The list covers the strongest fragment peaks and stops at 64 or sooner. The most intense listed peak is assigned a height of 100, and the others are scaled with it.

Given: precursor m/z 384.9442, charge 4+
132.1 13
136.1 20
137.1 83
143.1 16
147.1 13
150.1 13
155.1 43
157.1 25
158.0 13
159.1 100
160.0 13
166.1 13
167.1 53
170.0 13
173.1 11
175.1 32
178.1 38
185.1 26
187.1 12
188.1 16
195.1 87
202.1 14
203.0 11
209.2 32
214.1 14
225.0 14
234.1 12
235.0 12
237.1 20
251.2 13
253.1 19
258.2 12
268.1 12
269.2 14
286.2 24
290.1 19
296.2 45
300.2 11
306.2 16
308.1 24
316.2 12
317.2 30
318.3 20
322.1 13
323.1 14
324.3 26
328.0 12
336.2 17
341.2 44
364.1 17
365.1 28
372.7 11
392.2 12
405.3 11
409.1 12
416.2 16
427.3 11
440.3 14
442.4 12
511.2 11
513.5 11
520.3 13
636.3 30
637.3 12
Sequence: GHTNQDHVHAVWK[+8.0142]
Probability: 99%
Modified residues: a heavy SILAC label on K13 | Chemical formula: C61[13C]6H97N21[15N]2O19 | Mass error: +0.3 ppm | Matched intensity: 36% | Bond coverage: 6 of 12 | Species: Homo sapiens | Precursor neutral mass: 1535.748 Da | Order not fixed by the main ion series: G1-H2, N4-H9
Fragment matches:
132.1 13 ?
136.1 20 ?
137.1 83 y1-H2O
143.1 16 ?
147.1 13 ?
150.1 13 ?
155.1 43 y1
157.1 25 ?
158.0 13 ?
159.1 100 Imm-W
160.0 13 ?
166.1 13 ?
167.1 53 a2
170.0 13 ?
173.1 11 ?
175.1 32 ?
178.1 38 ?
185.1 26 ?
187.1 12 ?
188.1 16 ?
195.1 87 b2
202.1 14 ?
203.0 11 ?
209.2 32 ?
214.1 14 ?
225.0 14 ?
234.1 12 ?
235.0 12 ?
237.1 20 ?
251.2 13 ?
253.1 19 ?
258.2 12 ?
268.1 12 a3
269.2 14 ?
286.2 24 ?
290.1 19 ?
296.2 45 b3
300.2 11 ?
306.2 16 ?
308.1 24 ?
316.2 12 ?
317.2 30 ?
318.3 20 ?
322.1 13 ?
323.1 14 ?
324.3 26 ?
328.0 12 ?
336.2 17 ?
341.2 44 y2
364.1 17 ?
365.1 28 ?
372.7 11 ?
392.2 12 b4-H2O
405.3 11 ?
409.1 12 ?
416.2 16 ?
427.3 11 ?
440.3 14 y3
442.4 12 ?
511.2 11 y4
513.5 11 ?
520.3 13 ?
636.3 30 ?
637.3 12 ?

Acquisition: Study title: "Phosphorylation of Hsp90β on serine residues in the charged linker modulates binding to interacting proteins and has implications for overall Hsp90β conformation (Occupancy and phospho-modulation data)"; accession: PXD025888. The sample under study is from Homo sapiens. Measured on Orbitrap Fusion. Fragment tolerance: 0.5 m/z.